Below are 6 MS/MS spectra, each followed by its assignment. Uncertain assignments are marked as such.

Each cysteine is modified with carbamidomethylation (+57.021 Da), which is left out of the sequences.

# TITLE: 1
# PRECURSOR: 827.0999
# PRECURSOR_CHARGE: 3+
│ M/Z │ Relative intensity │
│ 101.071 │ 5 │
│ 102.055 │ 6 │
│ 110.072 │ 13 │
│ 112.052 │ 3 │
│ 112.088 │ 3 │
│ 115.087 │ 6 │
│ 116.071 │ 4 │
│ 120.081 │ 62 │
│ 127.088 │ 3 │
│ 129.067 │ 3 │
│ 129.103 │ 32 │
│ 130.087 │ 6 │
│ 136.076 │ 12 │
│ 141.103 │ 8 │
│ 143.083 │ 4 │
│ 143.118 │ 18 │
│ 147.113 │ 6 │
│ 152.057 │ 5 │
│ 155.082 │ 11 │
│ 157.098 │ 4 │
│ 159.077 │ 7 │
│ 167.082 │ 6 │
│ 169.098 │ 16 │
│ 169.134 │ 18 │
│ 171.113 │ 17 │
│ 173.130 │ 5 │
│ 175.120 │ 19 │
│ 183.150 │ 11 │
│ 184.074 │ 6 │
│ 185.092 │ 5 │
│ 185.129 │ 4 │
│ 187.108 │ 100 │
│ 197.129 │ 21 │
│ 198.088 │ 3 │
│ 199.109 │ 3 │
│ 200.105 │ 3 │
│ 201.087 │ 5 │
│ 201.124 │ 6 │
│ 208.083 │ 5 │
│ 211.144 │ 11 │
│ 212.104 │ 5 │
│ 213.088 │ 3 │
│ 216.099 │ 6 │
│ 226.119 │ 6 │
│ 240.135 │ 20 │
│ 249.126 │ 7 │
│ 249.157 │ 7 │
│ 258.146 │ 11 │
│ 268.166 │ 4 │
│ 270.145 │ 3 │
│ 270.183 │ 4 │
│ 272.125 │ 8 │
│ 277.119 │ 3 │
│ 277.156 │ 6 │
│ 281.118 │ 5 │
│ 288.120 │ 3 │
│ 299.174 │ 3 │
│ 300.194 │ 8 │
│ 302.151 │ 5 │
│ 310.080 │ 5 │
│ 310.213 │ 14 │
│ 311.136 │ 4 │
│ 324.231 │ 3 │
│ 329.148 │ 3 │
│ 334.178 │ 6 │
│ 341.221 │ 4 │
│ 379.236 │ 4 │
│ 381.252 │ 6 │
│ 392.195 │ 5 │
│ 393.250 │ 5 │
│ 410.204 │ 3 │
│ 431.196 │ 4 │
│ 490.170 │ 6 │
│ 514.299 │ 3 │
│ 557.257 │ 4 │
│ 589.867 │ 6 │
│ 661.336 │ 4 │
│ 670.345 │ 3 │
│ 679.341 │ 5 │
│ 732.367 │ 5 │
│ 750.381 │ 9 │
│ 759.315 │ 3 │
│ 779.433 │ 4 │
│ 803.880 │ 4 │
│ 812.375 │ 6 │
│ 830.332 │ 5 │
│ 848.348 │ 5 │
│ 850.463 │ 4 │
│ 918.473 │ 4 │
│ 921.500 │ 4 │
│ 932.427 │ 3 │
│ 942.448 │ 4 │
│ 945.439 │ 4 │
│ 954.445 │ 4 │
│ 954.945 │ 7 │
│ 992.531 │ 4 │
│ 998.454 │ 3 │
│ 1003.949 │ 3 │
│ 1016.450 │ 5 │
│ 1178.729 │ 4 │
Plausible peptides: unidentified

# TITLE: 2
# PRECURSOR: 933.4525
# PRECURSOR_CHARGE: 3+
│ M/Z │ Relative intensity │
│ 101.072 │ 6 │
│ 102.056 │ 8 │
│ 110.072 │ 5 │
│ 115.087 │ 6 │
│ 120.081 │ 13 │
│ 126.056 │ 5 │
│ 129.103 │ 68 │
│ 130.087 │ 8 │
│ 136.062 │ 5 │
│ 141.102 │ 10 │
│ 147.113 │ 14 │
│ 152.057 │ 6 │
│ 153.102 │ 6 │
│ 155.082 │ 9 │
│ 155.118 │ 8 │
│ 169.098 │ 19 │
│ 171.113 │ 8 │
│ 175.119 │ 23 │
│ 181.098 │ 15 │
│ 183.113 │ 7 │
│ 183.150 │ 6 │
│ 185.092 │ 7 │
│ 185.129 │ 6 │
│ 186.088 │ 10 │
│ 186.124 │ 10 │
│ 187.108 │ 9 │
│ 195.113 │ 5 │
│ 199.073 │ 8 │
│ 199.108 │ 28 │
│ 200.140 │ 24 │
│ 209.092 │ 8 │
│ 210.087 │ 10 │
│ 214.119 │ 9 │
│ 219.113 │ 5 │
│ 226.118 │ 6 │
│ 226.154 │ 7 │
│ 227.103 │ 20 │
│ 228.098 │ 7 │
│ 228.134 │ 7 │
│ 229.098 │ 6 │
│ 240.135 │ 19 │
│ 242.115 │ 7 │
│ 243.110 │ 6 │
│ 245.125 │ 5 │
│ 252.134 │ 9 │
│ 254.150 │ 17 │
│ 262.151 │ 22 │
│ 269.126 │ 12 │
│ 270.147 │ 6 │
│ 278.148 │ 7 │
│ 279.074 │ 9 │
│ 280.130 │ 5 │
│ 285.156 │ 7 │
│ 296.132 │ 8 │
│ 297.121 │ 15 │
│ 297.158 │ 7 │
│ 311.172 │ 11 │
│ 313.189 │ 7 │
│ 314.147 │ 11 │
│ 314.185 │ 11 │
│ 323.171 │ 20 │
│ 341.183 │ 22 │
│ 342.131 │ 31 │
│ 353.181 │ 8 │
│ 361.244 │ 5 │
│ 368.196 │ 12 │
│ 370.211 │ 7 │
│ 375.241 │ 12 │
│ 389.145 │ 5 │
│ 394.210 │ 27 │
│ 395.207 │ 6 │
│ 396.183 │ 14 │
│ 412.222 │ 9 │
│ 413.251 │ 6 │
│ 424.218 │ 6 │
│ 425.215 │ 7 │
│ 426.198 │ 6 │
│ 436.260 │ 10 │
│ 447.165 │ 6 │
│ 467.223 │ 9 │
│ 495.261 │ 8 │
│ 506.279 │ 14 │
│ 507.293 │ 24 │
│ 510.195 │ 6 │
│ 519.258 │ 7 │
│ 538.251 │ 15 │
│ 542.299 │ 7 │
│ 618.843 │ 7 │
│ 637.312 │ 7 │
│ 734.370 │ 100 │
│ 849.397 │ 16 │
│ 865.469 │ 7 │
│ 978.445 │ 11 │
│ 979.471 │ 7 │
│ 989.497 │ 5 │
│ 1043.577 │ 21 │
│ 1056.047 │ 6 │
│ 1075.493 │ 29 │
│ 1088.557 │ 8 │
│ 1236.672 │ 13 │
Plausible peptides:
- ASS[Phospho]IALPGSM[Oxidation]GPPPTTPAAGSQHNLTIK picked at isotope +1 50%
- AS[Phospho]SIALPGSM[Oxidation]GPPPTTPAAGSQHNLTIK picked at isotope +1 35%
What each peak is for the leading candidate:
Imm-Q: 101.072
Imm-H: 110.072
y1-H2O: 129.103
y1-NH3: 130.087
y1: 147.113
b3-H3PO4: 228.098
b4-H3PO4: 341.183
y3: 361.244
b5-H3PO4: 412.222
b5: 510.195
y12++: 618.843
y17++: 865.469
y12: 1236.672

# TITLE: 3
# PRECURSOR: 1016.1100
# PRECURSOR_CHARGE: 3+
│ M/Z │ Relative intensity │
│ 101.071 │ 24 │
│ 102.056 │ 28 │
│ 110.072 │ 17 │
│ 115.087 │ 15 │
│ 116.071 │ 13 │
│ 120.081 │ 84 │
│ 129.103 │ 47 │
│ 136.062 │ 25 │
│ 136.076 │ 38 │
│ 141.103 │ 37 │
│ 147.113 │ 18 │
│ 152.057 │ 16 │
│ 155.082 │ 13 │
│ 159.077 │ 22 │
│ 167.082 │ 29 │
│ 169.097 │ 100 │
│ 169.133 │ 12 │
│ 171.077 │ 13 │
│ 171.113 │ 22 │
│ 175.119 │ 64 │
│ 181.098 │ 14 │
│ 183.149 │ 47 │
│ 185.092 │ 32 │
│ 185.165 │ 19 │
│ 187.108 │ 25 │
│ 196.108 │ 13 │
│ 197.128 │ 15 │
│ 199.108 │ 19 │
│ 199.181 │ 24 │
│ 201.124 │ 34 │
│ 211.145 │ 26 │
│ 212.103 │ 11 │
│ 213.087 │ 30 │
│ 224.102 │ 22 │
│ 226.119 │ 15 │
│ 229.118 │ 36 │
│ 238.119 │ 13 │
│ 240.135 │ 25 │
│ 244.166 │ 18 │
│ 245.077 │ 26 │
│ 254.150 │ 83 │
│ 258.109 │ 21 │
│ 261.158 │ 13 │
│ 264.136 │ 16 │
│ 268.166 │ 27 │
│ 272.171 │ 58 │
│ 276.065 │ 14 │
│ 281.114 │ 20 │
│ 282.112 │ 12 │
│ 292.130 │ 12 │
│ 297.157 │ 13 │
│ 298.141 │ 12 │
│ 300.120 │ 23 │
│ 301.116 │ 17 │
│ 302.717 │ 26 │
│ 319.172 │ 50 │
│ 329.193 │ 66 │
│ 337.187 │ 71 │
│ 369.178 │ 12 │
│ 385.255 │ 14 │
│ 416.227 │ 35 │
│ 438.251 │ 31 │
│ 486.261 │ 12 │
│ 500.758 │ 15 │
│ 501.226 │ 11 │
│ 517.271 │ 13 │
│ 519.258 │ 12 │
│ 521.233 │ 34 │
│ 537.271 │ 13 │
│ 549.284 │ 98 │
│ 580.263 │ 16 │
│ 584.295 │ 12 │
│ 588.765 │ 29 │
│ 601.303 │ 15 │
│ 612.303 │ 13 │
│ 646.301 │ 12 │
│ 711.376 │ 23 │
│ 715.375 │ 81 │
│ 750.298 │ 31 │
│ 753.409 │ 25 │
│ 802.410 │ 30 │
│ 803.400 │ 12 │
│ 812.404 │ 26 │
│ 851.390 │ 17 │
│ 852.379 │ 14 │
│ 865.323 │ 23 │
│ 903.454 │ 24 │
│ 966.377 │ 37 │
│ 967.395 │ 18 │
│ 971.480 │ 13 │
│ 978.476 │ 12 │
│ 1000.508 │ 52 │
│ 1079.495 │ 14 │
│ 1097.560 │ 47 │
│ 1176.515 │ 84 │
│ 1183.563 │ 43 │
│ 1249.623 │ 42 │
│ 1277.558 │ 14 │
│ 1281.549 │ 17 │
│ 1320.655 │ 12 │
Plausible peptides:
- SSGSIS[Phospho]PISESADELVETPLTDNDSDSGR picked at isotope +1 45%
- SSGS[Phospho]ISPISESADELVETPLTDNDSDSGR picked at isotope +1 15%
- S[Phospho]SGSISPISESADELVETPLTDNDSDSGR picked at isotope +1 15%
- SS[Phospho]GSISPISESADELVETPLTDNDSDSGR picked at isotope +1 10%
What each peak is for the leading candidate:
Imm-E: 102.056
y1: 175.119
b4-H2O: 301.116
y3: 319.172
b6-H3PO4: 501.226
y5: 521.233
y11++: 588.765
b8-H3PO4: 711.376
y7: 750.298
y8: 865.323
y9: 966.377
y11: 1176.515
y12: 1277.558

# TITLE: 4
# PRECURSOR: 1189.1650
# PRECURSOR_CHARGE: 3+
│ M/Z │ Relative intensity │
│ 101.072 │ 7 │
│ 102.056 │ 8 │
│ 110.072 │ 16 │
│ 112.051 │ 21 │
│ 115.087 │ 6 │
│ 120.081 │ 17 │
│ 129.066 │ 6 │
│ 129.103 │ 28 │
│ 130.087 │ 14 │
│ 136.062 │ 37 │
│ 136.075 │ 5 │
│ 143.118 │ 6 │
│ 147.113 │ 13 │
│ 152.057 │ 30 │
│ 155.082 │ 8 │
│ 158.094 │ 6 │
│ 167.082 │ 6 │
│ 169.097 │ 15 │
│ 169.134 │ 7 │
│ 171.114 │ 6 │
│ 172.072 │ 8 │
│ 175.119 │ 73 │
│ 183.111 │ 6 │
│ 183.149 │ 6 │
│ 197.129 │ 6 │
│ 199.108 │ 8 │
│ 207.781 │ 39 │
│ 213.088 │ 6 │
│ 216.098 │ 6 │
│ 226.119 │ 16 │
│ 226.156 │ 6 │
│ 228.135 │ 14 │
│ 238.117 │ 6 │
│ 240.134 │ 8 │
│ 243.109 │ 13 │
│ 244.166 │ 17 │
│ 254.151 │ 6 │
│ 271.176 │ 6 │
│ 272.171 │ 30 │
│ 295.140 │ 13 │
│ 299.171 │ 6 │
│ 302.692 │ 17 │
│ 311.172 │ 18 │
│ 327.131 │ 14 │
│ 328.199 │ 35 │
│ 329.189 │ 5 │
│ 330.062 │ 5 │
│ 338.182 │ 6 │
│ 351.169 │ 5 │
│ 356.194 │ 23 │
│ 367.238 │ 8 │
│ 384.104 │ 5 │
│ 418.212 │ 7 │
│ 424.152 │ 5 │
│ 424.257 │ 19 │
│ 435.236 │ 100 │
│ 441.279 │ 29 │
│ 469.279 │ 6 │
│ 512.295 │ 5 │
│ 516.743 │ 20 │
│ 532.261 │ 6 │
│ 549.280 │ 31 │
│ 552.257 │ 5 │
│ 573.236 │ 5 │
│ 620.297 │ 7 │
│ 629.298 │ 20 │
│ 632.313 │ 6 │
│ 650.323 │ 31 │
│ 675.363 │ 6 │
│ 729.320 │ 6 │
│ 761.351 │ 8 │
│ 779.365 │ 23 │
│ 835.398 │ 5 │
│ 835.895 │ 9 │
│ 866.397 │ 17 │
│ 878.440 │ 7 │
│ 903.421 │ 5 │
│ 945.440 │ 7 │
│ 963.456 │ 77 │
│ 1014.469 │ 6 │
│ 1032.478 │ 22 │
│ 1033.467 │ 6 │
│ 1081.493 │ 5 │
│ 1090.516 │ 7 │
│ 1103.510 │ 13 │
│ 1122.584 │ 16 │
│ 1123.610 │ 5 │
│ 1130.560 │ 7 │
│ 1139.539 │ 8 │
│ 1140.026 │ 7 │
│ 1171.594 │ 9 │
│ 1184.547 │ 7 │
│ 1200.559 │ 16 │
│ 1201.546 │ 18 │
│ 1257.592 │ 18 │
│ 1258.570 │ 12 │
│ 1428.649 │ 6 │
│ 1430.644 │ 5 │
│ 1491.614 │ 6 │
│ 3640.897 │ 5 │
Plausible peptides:
- GNSGDFGM[Oxidation]SALNLGNNQSEQGNGPAS[Phospho]PSETNPYR picked at isotope +2 90%
Mods: oxidation on M8 and phosphorylation on S26 | Calculated monoisotopic mass: 3562.4692 Da | Bond coverage: 9 of 33 | Residues the ladder does not order: G1-N2, S3-S26
What each peak is:
Imm-Q: 101.072
Imm-E: 102.056
Imm-F: 120.081
Imm-Y: 136.075
y1-NH3: 158.094
b2: 172.072
y1: 175.119
internal GPA: 226.119
internal ALN: 299.171
y2: 338.182
y3-NH3: 418.212
y3: 435.236
y9-H3PO4++: 516.743
y4-NH3: 532.261
y4: 549.280
y10-H3PO4++: 552.257
y12-H3PO4++: 629.298
y5-H2O: 632.313
y5: 650.323
y6-H2O: 761.351
y6: 779.365
y7: 866.397
y8-H2O: 945.440
y8: 963.456
y9-H3PO4: 1032.478
y10-H3PO4: 1103.510
y11-H3PO4: 1200.559
y12-H3PO4: 1257.592
y14-H3PO4: 1428.649

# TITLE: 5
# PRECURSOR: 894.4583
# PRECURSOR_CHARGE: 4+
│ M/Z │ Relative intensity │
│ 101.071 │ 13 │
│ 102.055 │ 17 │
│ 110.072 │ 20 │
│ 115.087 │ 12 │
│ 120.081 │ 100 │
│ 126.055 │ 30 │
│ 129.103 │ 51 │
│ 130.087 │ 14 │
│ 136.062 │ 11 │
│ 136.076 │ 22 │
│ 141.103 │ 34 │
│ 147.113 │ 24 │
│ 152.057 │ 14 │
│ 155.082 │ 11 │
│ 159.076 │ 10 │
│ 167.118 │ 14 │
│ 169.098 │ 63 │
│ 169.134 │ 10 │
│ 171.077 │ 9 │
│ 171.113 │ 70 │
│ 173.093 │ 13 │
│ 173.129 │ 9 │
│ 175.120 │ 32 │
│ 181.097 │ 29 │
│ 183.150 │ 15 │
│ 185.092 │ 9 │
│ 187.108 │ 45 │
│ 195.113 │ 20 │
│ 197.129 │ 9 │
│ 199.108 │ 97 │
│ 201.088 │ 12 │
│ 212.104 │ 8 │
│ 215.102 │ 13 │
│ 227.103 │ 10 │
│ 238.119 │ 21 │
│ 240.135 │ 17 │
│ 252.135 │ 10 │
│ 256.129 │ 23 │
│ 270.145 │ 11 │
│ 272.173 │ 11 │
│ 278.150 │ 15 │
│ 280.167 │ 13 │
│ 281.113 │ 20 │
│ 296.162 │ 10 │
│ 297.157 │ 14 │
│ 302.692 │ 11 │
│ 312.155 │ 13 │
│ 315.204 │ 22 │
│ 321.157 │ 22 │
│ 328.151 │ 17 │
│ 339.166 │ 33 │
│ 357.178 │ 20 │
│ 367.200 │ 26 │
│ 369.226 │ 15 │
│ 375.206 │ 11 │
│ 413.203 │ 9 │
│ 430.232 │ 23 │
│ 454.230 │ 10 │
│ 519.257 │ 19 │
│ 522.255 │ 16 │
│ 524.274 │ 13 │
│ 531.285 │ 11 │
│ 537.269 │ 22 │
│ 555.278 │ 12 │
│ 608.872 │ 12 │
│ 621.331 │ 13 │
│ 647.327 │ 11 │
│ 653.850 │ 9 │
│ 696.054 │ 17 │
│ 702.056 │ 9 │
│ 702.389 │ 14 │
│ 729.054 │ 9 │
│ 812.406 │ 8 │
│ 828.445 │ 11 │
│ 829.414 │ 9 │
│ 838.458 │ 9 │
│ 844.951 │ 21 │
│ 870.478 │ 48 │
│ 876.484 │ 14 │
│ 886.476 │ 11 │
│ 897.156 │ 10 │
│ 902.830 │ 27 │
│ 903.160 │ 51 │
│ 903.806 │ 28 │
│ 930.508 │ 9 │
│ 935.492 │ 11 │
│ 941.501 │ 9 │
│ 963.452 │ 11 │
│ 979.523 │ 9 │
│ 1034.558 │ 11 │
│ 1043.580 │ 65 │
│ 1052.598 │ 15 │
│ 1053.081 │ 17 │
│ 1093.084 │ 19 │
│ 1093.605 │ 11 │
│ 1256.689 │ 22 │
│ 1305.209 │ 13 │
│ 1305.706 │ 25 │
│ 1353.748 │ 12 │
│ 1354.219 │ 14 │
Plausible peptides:
- DVPTPASTPPPTEVPETLVQSDNRPRPLVS[Phospho]PAK picked at isotope +2 85%
Mods: phosphorylation on S30 | Calculated monoisotopic mass: 3571.7923 Da | Bond coverage: 8 of 32 | Residues the ladder does not order: D1-V2, P5-T8, P10-E16, T17-S30, P31-A32
What each peak is:
Imm-Q: 101.071
Imm-E: 102.055
y1-H2O: 129.103
y1-NH3: 130.087
y1: 147.113
a2: 187.108
b2: 215.102
b3: 312.155
y3: 315.204
y6-NH3++: 339.166
b4: 413.203
y11-H3PO4++: 608.872
y17-H3PO4++: 930.508
y25+++: 935.492
y17++: 979.523
y19-H3PO4++: 1043.580
y23-H3PO4++: 1256.689
y24-H3PO4++: 1305.209
y24-H3PO4++ 13C: 1305.706
y25-H3PO4++: 1353.748
y24++: 1354.219

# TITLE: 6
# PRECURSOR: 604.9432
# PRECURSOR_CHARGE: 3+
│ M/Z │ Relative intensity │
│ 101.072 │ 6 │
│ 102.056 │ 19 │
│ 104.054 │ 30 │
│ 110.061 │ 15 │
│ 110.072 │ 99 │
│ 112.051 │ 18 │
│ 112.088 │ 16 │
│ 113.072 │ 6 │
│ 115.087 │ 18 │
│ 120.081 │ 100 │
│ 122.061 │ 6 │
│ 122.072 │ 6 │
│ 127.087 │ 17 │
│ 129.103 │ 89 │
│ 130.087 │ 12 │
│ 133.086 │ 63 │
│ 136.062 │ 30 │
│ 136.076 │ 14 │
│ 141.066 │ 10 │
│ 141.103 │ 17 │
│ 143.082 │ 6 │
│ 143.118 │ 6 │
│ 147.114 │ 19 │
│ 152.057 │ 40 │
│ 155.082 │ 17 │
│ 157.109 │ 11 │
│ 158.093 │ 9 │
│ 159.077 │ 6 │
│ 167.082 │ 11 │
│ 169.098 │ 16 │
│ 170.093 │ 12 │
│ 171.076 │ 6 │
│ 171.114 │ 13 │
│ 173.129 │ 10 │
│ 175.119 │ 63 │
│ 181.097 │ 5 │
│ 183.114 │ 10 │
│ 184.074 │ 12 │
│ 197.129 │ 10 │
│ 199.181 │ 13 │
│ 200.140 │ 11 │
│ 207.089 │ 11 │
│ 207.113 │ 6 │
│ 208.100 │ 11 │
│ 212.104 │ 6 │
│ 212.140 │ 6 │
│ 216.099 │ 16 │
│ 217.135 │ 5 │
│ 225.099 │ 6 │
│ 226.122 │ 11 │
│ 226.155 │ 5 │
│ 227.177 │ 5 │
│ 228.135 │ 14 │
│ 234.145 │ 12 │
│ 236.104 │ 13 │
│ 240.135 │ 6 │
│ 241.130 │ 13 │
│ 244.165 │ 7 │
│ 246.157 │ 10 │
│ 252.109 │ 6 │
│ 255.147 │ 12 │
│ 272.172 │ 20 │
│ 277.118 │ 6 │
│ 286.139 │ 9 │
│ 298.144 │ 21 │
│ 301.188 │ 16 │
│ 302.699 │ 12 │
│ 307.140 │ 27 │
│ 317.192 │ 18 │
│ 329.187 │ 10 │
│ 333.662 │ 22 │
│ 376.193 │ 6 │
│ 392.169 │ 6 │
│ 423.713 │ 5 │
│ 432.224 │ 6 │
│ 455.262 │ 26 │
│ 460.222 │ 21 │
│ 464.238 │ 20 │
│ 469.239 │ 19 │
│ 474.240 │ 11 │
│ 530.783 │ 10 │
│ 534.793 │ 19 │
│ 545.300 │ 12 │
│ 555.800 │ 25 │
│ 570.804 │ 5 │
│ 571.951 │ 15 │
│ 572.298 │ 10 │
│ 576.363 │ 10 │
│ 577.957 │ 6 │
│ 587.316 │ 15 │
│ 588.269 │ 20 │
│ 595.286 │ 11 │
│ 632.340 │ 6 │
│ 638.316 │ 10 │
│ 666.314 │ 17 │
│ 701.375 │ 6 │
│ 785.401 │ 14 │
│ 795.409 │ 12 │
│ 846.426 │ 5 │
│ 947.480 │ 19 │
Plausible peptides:
- RRSSTFS[Phospho]DYSLDAAR picked at isotope +1 35%
- RRSS[Phospho]TFSDYSLDAAR picked at isotope +1 20%
- RRS[Phospho]STFSDYSLDAAR picked at isotope +1 20%
- RRSST[Phospho]FSDYSLDAAR picked at isotope +1 10%
What each peak is for the leading candidate:
Imm-R-NH3: 112.088
Imm-F: 120.081
Imm-Y: 136.076
b2++: 157.109
y1-NH3: 158.093
y1: 175.119
y4-NH3++: 208.100
y2: 246.157
y3: 317.192
y4: 432.224
b8-H3PO4++: 460.222
y5: 545.300
p-H3PO4+++: 571.951
y6: 632.340
y7: 795.409

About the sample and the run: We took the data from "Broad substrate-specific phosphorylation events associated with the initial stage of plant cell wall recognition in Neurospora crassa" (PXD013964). The sample originates from Neurospora crassa. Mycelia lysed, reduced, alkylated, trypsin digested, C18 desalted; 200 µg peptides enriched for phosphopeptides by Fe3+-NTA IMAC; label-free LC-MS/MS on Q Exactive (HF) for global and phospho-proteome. The peptides come from proteins digested with trypsin.